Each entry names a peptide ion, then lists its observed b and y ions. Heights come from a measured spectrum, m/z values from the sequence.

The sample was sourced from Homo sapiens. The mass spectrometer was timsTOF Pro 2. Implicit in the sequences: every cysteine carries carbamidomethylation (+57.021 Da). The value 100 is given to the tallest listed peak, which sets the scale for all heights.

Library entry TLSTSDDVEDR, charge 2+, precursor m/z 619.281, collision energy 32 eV
215.139 66 b2
302.171 38 b3
419.188 81 y3
518.257 52 y4
605.278 8 b6
633.284 75 y5
720.305 29 b7
748.311 41 y6
835.343 21 y7
936.391 70 y8
1023.423 100 y9

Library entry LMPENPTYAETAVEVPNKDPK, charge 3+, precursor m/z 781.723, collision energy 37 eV
244.166 13 y2
585.270 18 b5
698.383 9 y6
780.899 100 y14²⁺
783.371 36 b7
797.452 7 y7
879.949 13 y16²⁺
936.971 17 y17²⁺
1025.563 3 y9
1050.018 16 y19²⁺
1050.501 25 b19²⁺

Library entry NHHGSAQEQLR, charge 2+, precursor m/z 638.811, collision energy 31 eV
252.109 81 b2
389.168 94 b3
416.262 81 y3
446.189 60 b4
533.221 92 b5
744.400 80 y6
831.432 100 y7
888.453 64 y8
1025.512 62 y9
1102.502 37 b10

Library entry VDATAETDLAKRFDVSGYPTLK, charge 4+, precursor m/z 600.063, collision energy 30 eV
458.297 50 y4
621.361 68 y5
741.409 53 y13²⁺
765.414 50 y7
767.381 97 b14²⁺
803.342 89 b8
855.465 62 y15²⁺
905.989 13 y16²⁺
970.473 43 b18²⁺
970.510 100 y17²⁺
1006.028 74 y18²⁺

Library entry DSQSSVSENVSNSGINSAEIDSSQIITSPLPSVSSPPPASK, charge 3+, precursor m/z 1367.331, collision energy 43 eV
596.340 86 y6
604.257 34 b6
675.867 80 y14²⁺
683.372 41 y7
1033.443 37 b10
1048.050 100 y21²⁺
1234.518 32 b12
1263.694 11 y13
1350.726 12 y14

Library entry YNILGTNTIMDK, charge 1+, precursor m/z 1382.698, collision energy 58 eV
262.140 76 y2
391.198 30 b3
504.282 100 b4
506.264 41 y4
561.303 61 b5
607.312 86 y5
662.351 30 b6
721.355 68 y6
776.394 17 b7
822.403 59 y7
877.441 51 b8
879.424 83 y8
990.525 82 b9
992.508 34 y9
1105.592 54 y10
1121.566 75 b10
1236.593 82 b11

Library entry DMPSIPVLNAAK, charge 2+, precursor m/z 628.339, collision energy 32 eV
403.230 12 y4
431.159 31 b4
516.314 20 y5
544.244 20 b5
712.435 100 y7
825.519 10 y8
912.551 22 y9
1009.604 29 y10
1109.566 10 b11

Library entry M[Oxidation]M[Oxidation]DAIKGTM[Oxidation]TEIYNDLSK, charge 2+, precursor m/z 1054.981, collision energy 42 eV
576.299 65 y5
739.362 100 y6
779.343 75 b7
981.489 78 y8
1128.473 51 b10
1370.600 15 b12

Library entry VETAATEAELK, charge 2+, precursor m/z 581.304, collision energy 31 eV
229.118 26 b2
330.166 19 b3
389.239 21 y3
460.277 29 y4
472.240 32 b5
573.288 11 b6
589.319 26 y5
690.367 54 y6
702.330 9 b7
761.404 100 y7
773.368 24 b8
832.441 40 y8
933.489 95 y9
1062.531 19 y10